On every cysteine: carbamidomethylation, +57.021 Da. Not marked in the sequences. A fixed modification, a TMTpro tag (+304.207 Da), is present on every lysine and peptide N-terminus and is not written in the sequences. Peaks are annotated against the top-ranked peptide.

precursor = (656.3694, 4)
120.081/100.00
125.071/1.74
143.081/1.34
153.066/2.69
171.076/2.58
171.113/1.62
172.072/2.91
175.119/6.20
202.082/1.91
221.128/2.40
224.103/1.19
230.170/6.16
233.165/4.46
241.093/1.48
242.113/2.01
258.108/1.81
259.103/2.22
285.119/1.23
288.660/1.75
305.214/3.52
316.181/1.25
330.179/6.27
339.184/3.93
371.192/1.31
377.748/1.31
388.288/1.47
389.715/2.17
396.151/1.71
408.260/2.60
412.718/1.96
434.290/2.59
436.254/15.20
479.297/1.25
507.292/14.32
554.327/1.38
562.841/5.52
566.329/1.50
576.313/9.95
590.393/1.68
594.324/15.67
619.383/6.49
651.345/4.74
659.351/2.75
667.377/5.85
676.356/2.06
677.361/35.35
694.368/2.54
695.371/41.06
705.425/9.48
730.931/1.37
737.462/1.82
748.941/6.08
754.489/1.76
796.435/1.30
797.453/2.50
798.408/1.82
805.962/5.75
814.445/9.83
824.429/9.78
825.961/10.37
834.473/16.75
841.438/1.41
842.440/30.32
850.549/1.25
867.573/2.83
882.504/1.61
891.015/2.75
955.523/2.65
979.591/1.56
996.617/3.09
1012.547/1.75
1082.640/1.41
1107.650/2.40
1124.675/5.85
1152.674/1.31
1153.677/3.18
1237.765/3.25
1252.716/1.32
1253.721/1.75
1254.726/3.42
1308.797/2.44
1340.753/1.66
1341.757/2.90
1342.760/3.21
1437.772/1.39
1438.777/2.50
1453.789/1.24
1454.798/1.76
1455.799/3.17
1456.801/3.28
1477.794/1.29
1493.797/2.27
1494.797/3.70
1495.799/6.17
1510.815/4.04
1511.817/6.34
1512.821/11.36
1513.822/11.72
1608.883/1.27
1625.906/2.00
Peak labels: 175.12 y1+, 754.49 y3+, 377.75 y3++, 867.57 y4+, 434.29 y4++, 996.62 y5+, 1124.68 y6+, 562.84 y6++, 1237.77 y7+, 619.38 y7++, 1308.80 y8+, 705.43 y9++, 748.94 y10++, 805.96 y11++, 834.47 y12++, 891.02 y13++, 436.25 b1+, 507.29 b2+, 594.32 b3+, 695.37 b4+, 842.44 b5+, 955.52 b6+, 1012.55 b7+, 590.39 y2-NH3+, 737.46 y3-NH3+, 850.55 y4-NH3+, 979.59 y5-NH3+, 1107.65 y6-NH3+, 554.33 y6-NH3++, 797.45 y11-NH3++, 825.96 y12-NH3++, 882.50 y13-NH3++, 576.31 b3-H2O+, 677.36 b4-H2O+, 824.43 b5-H2O+, 408.26 a1+, 479.30 a2+, 566.33 a3+, 667.38 a4+, 814.45 a5+, 171.11 internal-IG, 172.07 internal-GN, 202.08 internal-NS, 241.09 internal-GNS-H2O, 258.11 internal-QE, 259.10 internal-GNS, 371.19 internal-IQE, 120.08 Imm-F, 305.21 intact tag
Best match: MASTFIGNSTAIQELFKR
ID confidence: high
Elemental formula: C105[13C]14H194N26[15N]4O33S; Monoisotopic mass: 2621.4496 Da; Error: -0.4 ppm; Protein match: Tubulin beta-6 chain (TUBB6, Q9BUF5); Location: 363-380; Species: Homo sapiens; Order not fixed by the main ion series: F16-K17

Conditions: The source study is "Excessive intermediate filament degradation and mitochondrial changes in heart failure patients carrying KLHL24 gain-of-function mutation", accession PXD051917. Taxonomy: Homo sapiens. Digestion was done with trypsin. The peptide ions were fragmented by HCD; the mass spectrometer was Orbitrap Exploris 480.